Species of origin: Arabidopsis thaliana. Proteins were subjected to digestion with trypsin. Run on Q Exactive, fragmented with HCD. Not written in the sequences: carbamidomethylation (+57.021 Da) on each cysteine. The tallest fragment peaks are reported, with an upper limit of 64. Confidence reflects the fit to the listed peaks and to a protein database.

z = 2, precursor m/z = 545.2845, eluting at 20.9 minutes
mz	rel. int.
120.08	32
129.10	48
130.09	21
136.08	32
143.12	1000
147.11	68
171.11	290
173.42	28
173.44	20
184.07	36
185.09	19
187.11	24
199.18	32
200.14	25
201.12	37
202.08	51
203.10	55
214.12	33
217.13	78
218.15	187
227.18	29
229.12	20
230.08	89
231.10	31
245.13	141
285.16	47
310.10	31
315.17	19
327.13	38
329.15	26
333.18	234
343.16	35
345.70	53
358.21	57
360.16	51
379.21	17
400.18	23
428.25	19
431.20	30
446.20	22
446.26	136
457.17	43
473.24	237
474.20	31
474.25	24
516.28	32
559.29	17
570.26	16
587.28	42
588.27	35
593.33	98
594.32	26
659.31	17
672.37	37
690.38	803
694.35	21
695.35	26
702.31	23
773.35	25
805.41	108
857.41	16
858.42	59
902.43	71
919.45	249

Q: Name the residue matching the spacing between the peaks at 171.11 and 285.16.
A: Between the peaks lies a gap of 114.05, matching asparagine (N), for which the residue mass is 114.04.

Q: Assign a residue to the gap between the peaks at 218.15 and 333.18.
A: The interval measures 115.03 and matches aspartate (D), residue mass 115.03.

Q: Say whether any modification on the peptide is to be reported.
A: No, nothing to report.

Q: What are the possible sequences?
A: AVNDPFIDAK (confidence 0.99)

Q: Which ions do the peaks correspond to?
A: 143.12: a2, 690.38: y6, 171.11: b2, 919.45: y8, 473.24: internal DPFI, 333.18: y3, 218.15: y2, 245.13: internal PF, 446.26: y4, 805.41: y7, 593.33: y5, 230.08: internal ND, 217.13: internal PF-CO, 902.43: y8-NH3, 147.11: y1, 358.21: internal PFI, 345.70: y6^2, 360.16: internal DPF, 202.08: internal ND-CO, 129.10: y1-H2O, 285.16: b3, 327.13: internal NDP, 672.37: y6-H2O, 201.12: y2-NH3, 214.12: internal VN, 120.08: imm(F), 474.20: internal NDPF, 329.15: internal VND, 200.14: y2-H2O, 400.18: b4, 130.09: y1-NH3, 229.12: internal ID, 428.25: y4-H2O, 315.17: y3-H2O

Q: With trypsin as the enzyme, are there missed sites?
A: Zero missed sites.